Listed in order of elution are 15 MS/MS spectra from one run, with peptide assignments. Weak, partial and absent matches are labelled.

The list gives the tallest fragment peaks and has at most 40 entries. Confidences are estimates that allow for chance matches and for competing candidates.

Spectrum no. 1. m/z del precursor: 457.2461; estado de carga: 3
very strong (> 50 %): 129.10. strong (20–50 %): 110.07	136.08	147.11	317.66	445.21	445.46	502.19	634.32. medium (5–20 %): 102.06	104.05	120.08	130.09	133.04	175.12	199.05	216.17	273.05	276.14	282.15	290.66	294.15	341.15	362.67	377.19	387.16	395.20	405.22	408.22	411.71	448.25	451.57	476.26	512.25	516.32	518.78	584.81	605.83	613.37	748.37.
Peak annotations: 102.06 = Imm-E, 110.07 = Imm-H, 120.08 = Imm-F, 129.10 = a2, 130.09 = y1-NH3, 147.11 = y1, 276.14 = b3-H2O, 294.15 = b3, 317.66 = y5++, 341.15 = internal NPE, 377.19 = b4-H2O, 395.20 = b4, 405.22 = y10+++, 408.22 = y3, 451.57 = parent-NH3+++, 476.26 = b5-H2O, 634.32 = y5, 748.37 = y6
Best candidate: GVHTVKNPENFK
Estimated probability: 99%
Close rivals: none
Molecular formula: C61H96N18O18
Calculated monoisotopic mass: 1368.7150 Da
Intensity explained: 55%
From protein: Lysosome-associated membrane glycoprotein 2 (Lamp2, P17047)
Neutral mass: 1368.716 Da
Order not shown by the fragments: G1-V2, V5-K6, P8-E9, N10-F11

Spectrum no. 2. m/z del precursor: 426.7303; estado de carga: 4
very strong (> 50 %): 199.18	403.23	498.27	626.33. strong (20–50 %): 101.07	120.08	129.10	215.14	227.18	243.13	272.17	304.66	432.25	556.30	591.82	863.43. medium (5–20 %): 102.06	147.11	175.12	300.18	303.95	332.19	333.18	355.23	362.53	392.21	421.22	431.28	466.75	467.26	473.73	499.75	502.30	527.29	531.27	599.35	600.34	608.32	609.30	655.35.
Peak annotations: 101.07 = Imm-Q, 102.06 = Imm-E, 120.08 = Imm-F, 129.10 = y1-H2O, 147.11 = y1, 215.14 = a2, 243.13 = b2, 300.18 = y6++, 332.19 = y3, 403.23 = y4, 466.75 = y9++, 502.30 = y5, 599.35 = y6
Best candidate: IESEKGKDAFPVAGQK
Estimated probability: 90%
Close rivals: none
Molecular formula: C75H122N20O25
Calculated monoisotopic mass: 1702.8890 Da
Intensity explained: 35%
From protein: UV excision repair protein RAD23 homolog B (Rad23b, P54728)
Neutral mass: 1702.892 Da
Order not shown by the fragments: I1-E2, S3-K7, D8-F10, G14-Q15

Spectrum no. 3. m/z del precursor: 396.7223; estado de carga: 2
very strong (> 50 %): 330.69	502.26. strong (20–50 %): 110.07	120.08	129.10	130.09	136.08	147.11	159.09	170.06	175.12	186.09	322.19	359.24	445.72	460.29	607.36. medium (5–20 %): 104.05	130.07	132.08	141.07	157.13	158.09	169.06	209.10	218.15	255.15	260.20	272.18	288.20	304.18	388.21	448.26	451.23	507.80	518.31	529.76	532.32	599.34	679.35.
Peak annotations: 120.08 = Imm-F, 158.09 = a2, 169.06 = b2-NH3, 175.12 = y1, 186.09 = b2, 288.20 = y2, 304.18 = y5++, 359.24 = y3, 388.21 = parent-NH3++, 460.29 = y4, 607.36 = y5
Best candidate: ANFTAIR
Estimated probability: 99%
Close rivals: none
Molecular formula: C35H57N11O10
Calculated monoisotopic mass: 791.4290 Da
Intensity explained: 27%
From protein: Golgi SNAP receptor complex member 1 (Gosr1, O88630)
Neutral mass: 791.430 Da
Order not shown by the fragments: A1-N2

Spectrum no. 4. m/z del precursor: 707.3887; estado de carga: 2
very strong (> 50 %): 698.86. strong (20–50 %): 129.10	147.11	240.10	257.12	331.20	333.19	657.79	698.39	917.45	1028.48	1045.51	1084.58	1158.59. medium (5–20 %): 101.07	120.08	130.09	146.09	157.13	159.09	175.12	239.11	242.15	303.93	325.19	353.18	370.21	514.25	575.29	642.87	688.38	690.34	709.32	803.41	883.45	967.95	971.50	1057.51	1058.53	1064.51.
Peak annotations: 175.12 = y1, 514.25 = b4, 642.87 = y11++, 698.39 = parent-H2O++
Best candidate: EREVPISLEVSR
Estimated probability: 90%
Close rivals: none
Molecular formula: C60H104N18O21
Calculated monoisotopic mass: 1412.7623 Da
Intensity explained: 8%
From protein: Synemin (Synm, Q70IV5)
Neutral mass: 1412.763 Da
Order not shown by the fragments: R2-V4, P5-S11
Probably mixed in: QQIQNDLNQWK [z=2] - 147.11 = y1, 257.12 = b2, 333.19 = y2, 370.21 = b3, 575.29 = y4, 688.38 = y5, 803.41 = y6, 917.45 = y7, 1045.51 = y8, 1158.59 = y9

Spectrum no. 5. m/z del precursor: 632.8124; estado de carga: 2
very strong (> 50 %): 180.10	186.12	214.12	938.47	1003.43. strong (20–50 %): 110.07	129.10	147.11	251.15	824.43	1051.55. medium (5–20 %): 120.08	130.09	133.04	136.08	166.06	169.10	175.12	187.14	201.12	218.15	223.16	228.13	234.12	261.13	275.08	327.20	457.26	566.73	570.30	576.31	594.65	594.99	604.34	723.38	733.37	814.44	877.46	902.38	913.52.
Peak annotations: 133.04 = a1, 175.12 = y1, 275.08 = b2, 604.34 = y5, 877.46 = y7
Best candidate: C[Carbamidomethyl]NLC[Carbamidomethyl]LTTNLR
Estimated probability: 90%
Close rivals: none
Molecular formula: C50H89N17O17S2
Calculated monoisotopic mass: 1263.6064 Da
Intensity explained: 6%
From protein: RING finger and CHY zinc finger domain-containing protein 1 (Rchy1, Q9CR50)
Neutral mass: 1263.610 Da
Order not shown by the fragments: C1-N2, C4-L5, T6-L9

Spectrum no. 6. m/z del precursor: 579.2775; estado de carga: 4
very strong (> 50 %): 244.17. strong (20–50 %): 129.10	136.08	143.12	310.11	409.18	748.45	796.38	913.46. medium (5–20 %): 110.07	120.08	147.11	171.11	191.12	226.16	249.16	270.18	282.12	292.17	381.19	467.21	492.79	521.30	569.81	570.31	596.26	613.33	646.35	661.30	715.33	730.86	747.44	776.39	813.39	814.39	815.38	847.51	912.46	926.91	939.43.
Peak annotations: 110.07 = Imm-H, 120.08 = Imm-F, 136.08 = Imm-Y, 143.12 = a2, 171.11 = b2, 596.26 = y5, 715.33 = y17+++, 796.38 = y7, 926.91 = y15++
Best candidate: AVYKEFQQSNWHTVGC[Carbamidomethyl]GFR
Estimated probability: 90%
Close rivals: none
Molecular formula: C104H148N30O29S
Calculated monoisotopic mass: 2313.0749 Da
Intensity explained: 23%
From protein: Methionine adenosyltransferase 2 subunit beta (Mat2b, Q99LB6)
Neutral mass: 2313.081 Da
Order not shown by the fragments: A1-V2, Y3-K4, E5-H12, T13-V14, G15-R19

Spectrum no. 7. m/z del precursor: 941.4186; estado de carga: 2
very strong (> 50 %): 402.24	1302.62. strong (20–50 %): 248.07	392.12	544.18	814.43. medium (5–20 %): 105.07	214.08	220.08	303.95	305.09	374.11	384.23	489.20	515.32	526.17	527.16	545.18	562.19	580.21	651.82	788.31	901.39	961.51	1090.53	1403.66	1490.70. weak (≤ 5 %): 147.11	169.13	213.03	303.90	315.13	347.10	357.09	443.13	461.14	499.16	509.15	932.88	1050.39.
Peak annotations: 147.11 = y1, 220.08 = a2, 248.07 = b2, 305.09 = b3, 374.11 = b4-H2O, 384.23 = y4-H2O, 392.12 = b4, 402.24 = y4, 461.14 = b5-H2O, 489.20 = internal PDEF, 515.32 = y5, 562.19 = b6-H2O, 580.21 = b6, 651.82 = y12++, 814.43 = y8, 961.51 = y9, 1050.39 = b10-H2O, 1090.53 = y10, 1302.62 = y12, 1403.66 = y13, 1490.70 = y14
Best candidate: SC[Carbamidomethyl]GSSTPDEFPSDIPGTK
Estimated probability: 90%
Close rivals: none
Molecular formula: C78H120N20O32S
Calculated monoisotopic mass: 1880.8098 Da
Intensity explained: 74%
From protein: Eukaryotic translation initiation factor 2 subunit 3, Y-linked (Eif2s3y, Q9Z0N2)
Neutral mass: 1880.823 Da
Order not shown by the fragments: S1-C2, P7-D8, P11-D13, P15-T17

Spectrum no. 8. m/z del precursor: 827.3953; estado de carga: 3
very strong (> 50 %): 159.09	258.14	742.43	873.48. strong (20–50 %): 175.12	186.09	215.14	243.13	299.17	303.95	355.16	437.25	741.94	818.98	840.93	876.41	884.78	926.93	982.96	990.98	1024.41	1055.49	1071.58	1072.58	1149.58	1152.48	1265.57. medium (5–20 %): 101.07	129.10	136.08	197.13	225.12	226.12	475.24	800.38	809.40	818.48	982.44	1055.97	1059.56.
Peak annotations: 101.07 = Imm-Q, 136.08 = Imm-Y, 175.12 = y1, 258.14 = b3, 475.24 = y3, 876.41 = y16++, 926.93 = y17++, 982.44 = y18-NH3++, 1024.41 = y8, 1055.49 = y19++, 1152.48 = y9, 1265.57 = y10
Best candidate: SGILEQTGATTGVLQSDTMDHYR
Estimated probability: 90%
Close rivals: none
Molecular formula: C103H166N30O39S
Calculated monoisotopic mass: 2479.1649 Da
Intensity explained: 27%
From protein: Acidic fibroblast growth factor intracellular-binding protein (Fibp, Q9JI19)
Neutral mass: 2479.164 Da
Order not shown by the fragments: S1-I3, E5-Q6, G8-V13, S16-D20, H21-Y22

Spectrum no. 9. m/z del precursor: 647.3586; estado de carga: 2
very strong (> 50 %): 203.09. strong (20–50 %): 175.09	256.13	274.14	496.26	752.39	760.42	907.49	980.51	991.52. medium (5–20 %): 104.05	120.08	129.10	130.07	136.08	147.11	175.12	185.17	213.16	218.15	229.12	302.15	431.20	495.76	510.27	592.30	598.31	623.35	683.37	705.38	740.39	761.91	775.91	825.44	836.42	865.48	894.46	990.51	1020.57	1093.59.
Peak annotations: 120.08 = Imm-F, 129.10 = y1-H2O, 147.11 = y1, 218.15 = y2, 256.13 = b3-H2O, 274.14 = b3, 760.42 = y7, 907.49 = y8, 1020.57 = y9
Best candidate: SSVLFLNSLDAK
Estimated probability: 90%
Close rivals: none
Molecular formula: C58H96N14O19
Calculated monoisotopic mass: 1292.6976 Da
Intensity explained: 24%
From protein: DnaJ homolog subfamily C member 10 (Dnajc10, Q9DC23)
Neutral mass: 1292.703 Da
Order not shown by the fragments: S1-V3, L6-D10
Probably mixed in: MALDIEIATYR [z=2] - 175.12 = y1, 203.09 = b2, 431.20 = b4, 510.27 = y4, 623.35 = y5, 752.39 = y6, 865.48 = y7, 980.51 = y8, 1093.59 = y9

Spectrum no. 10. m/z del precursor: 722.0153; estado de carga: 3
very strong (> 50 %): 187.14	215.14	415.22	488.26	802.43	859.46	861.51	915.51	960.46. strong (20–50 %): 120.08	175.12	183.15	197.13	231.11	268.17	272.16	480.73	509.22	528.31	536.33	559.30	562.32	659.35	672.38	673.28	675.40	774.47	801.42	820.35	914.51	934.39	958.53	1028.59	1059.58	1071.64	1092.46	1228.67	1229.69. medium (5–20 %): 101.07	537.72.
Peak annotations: 101.07 = a1, 120.08 = Imm-F, 175.12 = y1, 480.73 = y7++, 960.46 = y7
Best candidate: QFELSEQTQLPMFLHC[Carbamidomethyl]R
Estimated probability: 60%
Close rivals: another sequence or form, 40%
Neutral mass: 2163.024 Da
Probably mixed in: REEEEFNTGPLSVLTQSVK [z=3] - 562.32 = y5, 673.28 = b5, 675.40 = y6, 774.47 = y7, 820.35 = b6, 861.51 = y8, 934.39 = b7, 1071.64 = y10, 1092.46 = b9

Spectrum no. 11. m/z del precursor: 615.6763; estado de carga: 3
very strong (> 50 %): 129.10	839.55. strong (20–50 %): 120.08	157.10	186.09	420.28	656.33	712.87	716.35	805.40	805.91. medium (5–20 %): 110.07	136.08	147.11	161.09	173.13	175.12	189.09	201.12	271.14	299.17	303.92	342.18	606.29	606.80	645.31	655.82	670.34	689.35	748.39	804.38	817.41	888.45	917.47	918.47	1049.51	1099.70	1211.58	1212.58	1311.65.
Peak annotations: 120.08 = Imm-F, 161.09 = a2, 175.12 = y1, 189.09 = b2, 420.28 = y7++, 839.55 = y7, 1099.70 = y9
Best candidate: TSEAEDIFIPVLNIKR
Estimated probability: 90%
Close rivals: none
Molecular formula: C83H137N21O26
Calculated monoisotopic mass: 1844.0044 Da
Intensity explained: 23%
From protein: Exopolyphosphatase PRUNE1 (Prune1, Q8BIW1)
Neutral mass: 1844.007 Da
Order not shown by the fragments: T1-S2, E3-I7, F8-I9, P10-K15

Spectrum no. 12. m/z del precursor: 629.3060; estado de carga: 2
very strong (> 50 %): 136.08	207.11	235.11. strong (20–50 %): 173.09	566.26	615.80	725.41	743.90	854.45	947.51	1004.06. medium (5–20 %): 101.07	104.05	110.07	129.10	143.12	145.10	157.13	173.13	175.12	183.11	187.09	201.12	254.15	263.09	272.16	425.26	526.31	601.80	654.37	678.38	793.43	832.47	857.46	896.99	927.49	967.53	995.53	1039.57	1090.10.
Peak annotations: 101.07 = Imm-Q, 104.05 = Imm-M, 129.10 = y1-H2O, 263.09 = b2, 995.53 = y8
Best candidate: MMEFLQLMSK
Estimated probability: 60%
Close rivals: another sequence or form, 40%
Neutral mass: 1256.597 Da

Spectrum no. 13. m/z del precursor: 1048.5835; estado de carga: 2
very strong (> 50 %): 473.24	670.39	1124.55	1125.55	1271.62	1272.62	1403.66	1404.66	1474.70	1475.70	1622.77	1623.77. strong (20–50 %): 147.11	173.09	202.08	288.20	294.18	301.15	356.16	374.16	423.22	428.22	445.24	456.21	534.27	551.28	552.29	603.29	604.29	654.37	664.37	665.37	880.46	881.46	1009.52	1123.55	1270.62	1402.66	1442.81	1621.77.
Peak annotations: 288.20 = y2, 654.37 = b6, 664.37 = y12-H2O++, 670.39 = y6, 1442.81 = y13
Best candidate: APLVC[Carbamidomethyl]LPVFVSKDPGLDLR
Estimated probability: 60%
Close rivals: another sequence or form, 40%
Neutral mass: 2095.152 Da

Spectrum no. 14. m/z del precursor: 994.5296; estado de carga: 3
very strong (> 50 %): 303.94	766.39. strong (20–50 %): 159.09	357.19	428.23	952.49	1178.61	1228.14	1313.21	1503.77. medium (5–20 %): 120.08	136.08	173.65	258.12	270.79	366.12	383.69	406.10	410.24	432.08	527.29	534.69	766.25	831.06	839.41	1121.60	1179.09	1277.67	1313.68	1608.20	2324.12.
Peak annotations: 120.08 = Imm-F, 136.08 = Imm-Y, 159.09 = Imm-W, 258.12 = internal WA, 357.19 = b3, 383.69 = y6++, 428.23 = b4, 527.29 = b5, 766.39 = y6, 1121.60 = y9, 1178.61 = y10, 1228.14 = y22++, 1277.67 = y23++, 1313.21 = y24++, 1313.68 = b25-H2O++, 1503.77 = y13
Best candidate: GLWAVVNNAGVFHLPIDGELIPMSIYR
Estimated probability: 90%
Close rivals: none
Molecular formula: C139H213N35O36S
Calculated monoisotopic mass: 2980.5633 Da
Intensity explained: 60%
From protein: Estradiol 17-beta-dehydrogenase 2 (Hsd17b2, P51658)
Neutral mass: 2980.567 Da
Order not shown by the fragments: G1-W3, V6-L14, P15-D17, E19-I21, P22-R27

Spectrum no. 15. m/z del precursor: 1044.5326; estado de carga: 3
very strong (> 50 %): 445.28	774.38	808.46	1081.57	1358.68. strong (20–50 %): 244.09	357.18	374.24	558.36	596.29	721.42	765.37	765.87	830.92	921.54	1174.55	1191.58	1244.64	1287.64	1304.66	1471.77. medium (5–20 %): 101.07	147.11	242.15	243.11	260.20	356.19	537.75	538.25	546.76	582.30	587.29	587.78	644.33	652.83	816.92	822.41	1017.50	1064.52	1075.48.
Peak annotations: 101.07 = a1, 147.11 = y1, 242.15 = internal IQ, 243.11 = b2, 244.09 = internal QD, 260.20 = y2, 356.19 = b3, 357.18 = internal IQD, 374.24 = y3, 445.28 = y4, 537.75 = b10-H2O++, 538.25 = b10-NH3++, 546.76 = b10++, 558.36 = y5, 587.29 = b11-H2O++, 587.78 = b11-NH3++, 596.29 = b11++, 644.33 = b12-NH3++, 652.83 = b12++, 721.42 = y6, 765.37 = b14-H2O++, 765.87 = b14-NH3++, 774.38 = b14++, 808.46 = y7, 822.41 = b15-NH3++, 830.92 = b15++, 921.54 = y8, 1017.50 = b18-NH3++, 1075.48 = b10-NH3, 1081.57 = y9, 1174.55 = b11-NH3, 1191.58 = b11, 1244.64 = y10, 1304.66 = b12, 1358.68 = y11, 1471.77 = y12
Best candidate: QNIQGHLGEDVIQDLINYC[Carbamidomethyl]LSYIANIK
Estimated probability: 99%
Close rivals: none
Molecular formula: C138H219N37O44S
Calculated monoisotopic mass: 3130.5757 Da
Intensity explained: 95%
From protein: Phosphomannomutase 2 (Pmm2, Q9Z2M7)
Neutral mass: 3130.576 Da
Order not shown by the fragments: Q1-N2, Q4-D10, Q13-D14

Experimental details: Sampled organism(s): Mus musculus. Experimental condition: genotype: wild type; health: healthy. Protein digestion was performed with trypsin. Recorded with HCD fragmentation (instrument: Q Exactive HF-X).